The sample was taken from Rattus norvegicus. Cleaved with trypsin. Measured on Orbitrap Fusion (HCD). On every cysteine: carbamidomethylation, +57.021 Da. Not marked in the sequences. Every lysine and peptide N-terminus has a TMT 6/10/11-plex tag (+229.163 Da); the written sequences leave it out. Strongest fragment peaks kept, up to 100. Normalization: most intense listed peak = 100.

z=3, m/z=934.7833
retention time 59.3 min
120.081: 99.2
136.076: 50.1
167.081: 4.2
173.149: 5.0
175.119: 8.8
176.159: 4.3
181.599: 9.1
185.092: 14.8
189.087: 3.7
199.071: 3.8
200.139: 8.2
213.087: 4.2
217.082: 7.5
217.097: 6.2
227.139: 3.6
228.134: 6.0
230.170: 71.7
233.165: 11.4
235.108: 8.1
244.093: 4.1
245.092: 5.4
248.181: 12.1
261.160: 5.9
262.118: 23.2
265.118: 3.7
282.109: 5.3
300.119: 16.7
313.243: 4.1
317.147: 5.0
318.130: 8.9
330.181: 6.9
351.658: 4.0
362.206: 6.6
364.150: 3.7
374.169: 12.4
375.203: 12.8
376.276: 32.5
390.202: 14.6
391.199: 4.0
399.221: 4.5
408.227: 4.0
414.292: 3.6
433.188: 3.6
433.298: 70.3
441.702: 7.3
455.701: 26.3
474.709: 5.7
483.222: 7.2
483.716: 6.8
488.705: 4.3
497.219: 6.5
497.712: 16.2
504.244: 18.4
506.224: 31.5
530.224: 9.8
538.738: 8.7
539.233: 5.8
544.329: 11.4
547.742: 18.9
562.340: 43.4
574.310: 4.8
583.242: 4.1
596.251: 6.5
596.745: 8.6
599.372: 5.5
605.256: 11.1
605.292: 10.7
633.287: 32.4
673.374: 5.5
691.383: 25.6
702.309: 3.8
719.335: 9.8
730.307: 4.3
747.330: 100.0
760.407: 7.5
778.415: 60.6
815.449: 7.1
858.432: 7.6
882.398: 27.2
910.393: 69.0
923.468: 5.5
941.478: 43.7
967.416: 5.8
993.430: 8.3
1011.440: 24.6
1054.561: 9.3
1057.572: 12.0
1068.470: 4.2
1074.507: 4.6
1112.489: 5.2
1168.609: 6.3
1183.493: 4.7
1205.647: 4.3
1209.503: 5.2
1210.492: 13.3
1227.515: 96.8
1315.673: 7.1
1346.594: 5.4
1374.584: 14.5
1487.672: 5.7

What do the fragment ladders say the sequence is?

The precursor's neutral mass is 2801.328 Da, given m/z 934.7833 and charge 3+.

From the C-terminus, the y series, with water plus one proton (19.018) as its origin:
y1 376.276: +357.258 = K(+229.16)
y2 433.298: +57.022 = G
y3 562.340: +129.042 = E
y4 691.383: +129.043 = E
y5 778.415: +87.032 = S
y6 941.478: +163.063 = Y
y7 1054.561: +113.083 = L/I
y8 1168.609: +114.048 = N
y9 1315.673: +147.064 = F
From the final y ion to the whole peptide (MH+): 1486.66 = a gap that this step does not resolve

The b-ion series, read from the N-terminus, with a start of 1.007 (one proton):
b1 390.202: +389.195 = C(+57.02) with the terminal +229.16
b2 504.244: +114.042 = N
b3 633.287: +129.043 = E
b4 747.330: +114.043 = N
b5 910.393: +163.063 = Y
b6 1011.440: +101.047 = T
b7 1112.489: +101.049 = T
b8 1227.515: +115.026 = D
b9 1374.584: +147.069 = F
b10 1487.672: +113.088 = L/I

The matched peptide is CNENYTTDFIFNLYSEEGK, calculated mass 2801.326 Da. Telling L from I takes more than these masses.

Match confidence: confident
Fragment ions: immonium F 120.081 | immonium Y 136.076 | internal-TD-CO 189.087 | internal-TD-H2O 199.071 | internal-NL-CO 200.139 | internal-TD 217.082 | internal-NL 228.134 | tag ion 230.170 | internal-FI-CO 233.165 | internal-NE 244.093 | internal-FI 261.160 | internal-FN 262.118 | internal-YT 265.118 | internal-TTD-H2O 300.119 | internal-TTD 318.130 | a1 362.206 | internal-TDF 364.150 | internal-IFN 375.203 | y1 376.276 | b1 390.202 | internal-NLY 391.199 | internal-FIF 408.227 | y2 433.298 | b2 504.244 | y3-H2O 544.329 | y3 562.340 | a3 605.292 | b3 633.287 | y4-H2O 673.374 | y4 691.383 | a4 719.335 | b4-NH3 730.307 | b4 747.330 | y5-H2O 760.407 | y5 778.415 | a5 882.398 | b5 910.393 | y6-H2O 923.468 | y6 941.478 | b6-H2O 993.430 | b6 1011.440 | y7 1054.561 | b7 1112.489 | y8 1168.609 | b8-H2O 1209.503 | b8-NH3 1210.492 | b8 1227.515 | y9 1315.673 | a9 1346.594 | b9 1374.584 | b10 1487.672